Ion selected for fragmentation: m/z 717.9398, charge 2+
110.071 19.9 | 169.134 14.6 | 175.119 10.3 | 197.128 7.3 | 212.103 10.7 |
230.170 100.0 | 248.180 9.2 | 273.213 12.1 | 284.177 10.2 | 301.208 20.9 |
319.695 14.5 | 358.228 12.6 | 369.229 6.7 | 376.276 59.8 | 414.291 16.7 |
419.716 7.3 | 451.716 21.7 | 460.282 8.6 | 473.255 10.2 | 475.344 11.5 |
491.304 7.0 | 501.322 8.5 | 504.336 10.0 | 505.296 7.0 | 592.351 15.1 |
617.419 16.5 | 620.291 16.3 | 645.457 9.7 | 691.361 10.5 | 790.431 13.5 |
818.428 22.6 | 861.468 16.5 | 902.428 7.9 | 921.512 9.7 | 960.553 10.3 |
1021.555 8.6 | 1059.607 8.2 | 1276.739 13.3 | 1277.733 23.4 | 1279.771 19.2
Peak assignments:
y1	376.276
y2	475.344
y4	645.457
b2	358.228
b3	505.296
b5	691.361
b6	790.431
b7	861.468
b9	1059.607
tag ion	230.170
Possible identities:
#1 [+229.1629]-GAFGEVAVVK[+229.1629], probability 98%
Modified residues: a TMT 6/10/11-plex tag on the N-terminus and a TMT 6/10/11-plex tag on K10; Monoisotopic mass: 1433.8648 Da; Error: +0.2 ppm; Share of listed intensity explained: 39%; Backbone bonds with an ion: 7 of 9; Precursor neutral mass: 1433.865 Da; Residues the ladder does not order: G1-A2, G4-E5

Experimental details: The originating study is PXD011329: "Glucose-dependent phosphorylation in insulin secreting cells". The sample was taken from Rattus norvegicus. Sample conditions: strain: INS-1E; material: cell lysate; medium: Krebs-Ringer bicarbonate HEPES buffer; multiplexed conditions: high glucose 16.7 mM and low glucose 2.5 mM at 5, 30 and 60 min. The digest was prepared with trypsin. Instrument = LTQ Orbitrap Elite.